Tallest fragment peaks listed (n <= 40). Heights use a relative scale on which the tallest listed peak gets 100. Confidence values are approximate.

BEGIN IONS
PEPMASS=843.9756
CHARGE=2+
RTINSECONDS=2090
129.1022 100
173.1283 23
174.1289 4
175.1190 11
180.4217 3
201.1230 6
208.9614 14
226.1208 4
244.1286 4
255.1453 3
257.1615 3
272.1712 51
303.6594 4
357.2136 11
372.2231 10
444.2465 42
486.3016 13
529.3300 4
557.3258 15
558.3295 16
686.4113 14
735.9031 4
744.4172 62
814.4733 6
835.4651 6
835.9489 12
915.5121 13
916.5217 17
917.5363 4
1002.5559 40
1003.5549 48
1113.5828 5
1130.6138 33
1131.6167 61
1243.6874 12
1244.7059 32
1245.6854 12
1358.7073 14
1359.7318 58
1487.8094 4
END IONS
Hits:
  SIKDIQSTQSITIPR (very strong)
Modifications: none
Theoretical neutral mass: 1685.9312 Da
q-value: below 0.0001
Observed mass: 1685.937 Da
Stretches of unproven order: S1-I2, S10-I11, T12-I13
Labelled peaks: 175.1190 is y(1), 272.1712 is y(2), 486.3016 is y(4), 686.4113 is y(6), 814.4733 is y(7), 915.5121 is y(8), 1002.5559 is y(9), 1130.6138 is y(10), 1243.6874 is y(11), 1358.7073 is y(12), 201.1230 is b(2), 444.2465 is b(4), 557.3258 is b(5), 255.1453 is y(2)-17, 1113.5828 is y(10)-17, 173.1283 is a(2), 529.3300 is a(5), 835.4651 is precursor-17^2+, 357.2136 is internal IKD, 1003.5549 is y(9) isotope

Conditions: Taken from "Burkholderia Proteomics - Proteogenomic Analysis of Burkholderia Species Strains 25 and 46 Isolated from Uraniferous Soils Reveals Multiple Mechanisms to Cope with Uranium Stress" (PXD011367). The sample derives from Burkholderia sp. H5.7(2011). The sample: strain: SRS-46; genome: SAMN08567954; material: cells; treatment: uranyl nitrate; dose: 1000 µM uranium; time: 1 day; medium: 4 M medium with 0.04% yeast extract. Digestion was done with trypsin. These spectra were measured on Q Exactive.